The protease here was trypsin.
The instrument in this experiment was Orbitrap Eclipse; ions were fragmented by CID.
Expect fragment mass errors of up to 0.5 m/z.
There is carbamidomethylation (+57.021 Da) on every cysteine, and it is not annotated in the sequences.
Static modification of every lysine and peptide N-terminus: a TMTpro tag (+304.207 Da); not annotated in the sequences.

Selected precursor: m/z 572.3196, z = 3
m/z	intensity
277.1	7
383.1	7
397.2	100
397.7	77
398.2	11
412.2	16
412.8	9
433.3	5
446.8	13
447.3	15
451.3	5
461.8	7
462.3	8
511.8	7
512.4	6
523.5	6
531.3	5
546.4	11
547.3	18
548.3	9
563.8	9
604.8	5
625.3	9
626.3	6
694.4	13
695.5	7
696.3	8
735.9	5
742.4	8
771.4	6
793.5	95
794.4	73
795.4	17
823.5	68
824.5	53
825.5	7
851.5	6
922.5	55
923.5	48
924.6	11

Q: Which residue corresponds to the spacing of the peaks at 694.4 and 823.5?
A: Gap of 129.1 observed, consistent with residue mass 129.0 for glutamate (E).

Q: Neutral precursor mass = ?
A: A neutral mass of 1713.937 Da follows from (m/z − 1.00728) × 3.

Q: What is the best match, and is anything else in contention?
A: LEFEVPAELHAR
ID confidence: firm, 99%

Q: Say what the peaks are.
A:
m/z 383.1: y3
m/z 397.2: y7²⁺
m/z 412.2: b4²⁺
m/z 447.3: y8²⁺
m/z 461.8: b5²⁺
m/z 547.3: b2
m/z 625.3: y5
m/z 694.4: b3
m/z 695.5: b3 iso1
m/z 696.3: y6
m/z 735.9: b10²⁺
m/z 793.5: y7
m/z 823.5: b4
m/z 922.5: b5

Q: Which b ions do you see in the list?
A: b2, b3, b4, b5 and b10.

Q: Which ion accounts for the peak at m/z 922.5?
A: m/z 922.5 is assigned as b5, that is, the first 5 residues (LEFEV), charge 1+.

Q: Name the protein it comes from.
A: Siderophore biosynthesis non-ribosomal peptide synthetase modules, Bacillibactin synthetase component F (KY5_0657c, A0A291Q2F5), residues 1246 to 1257; it is shared, with other genes numbering 1.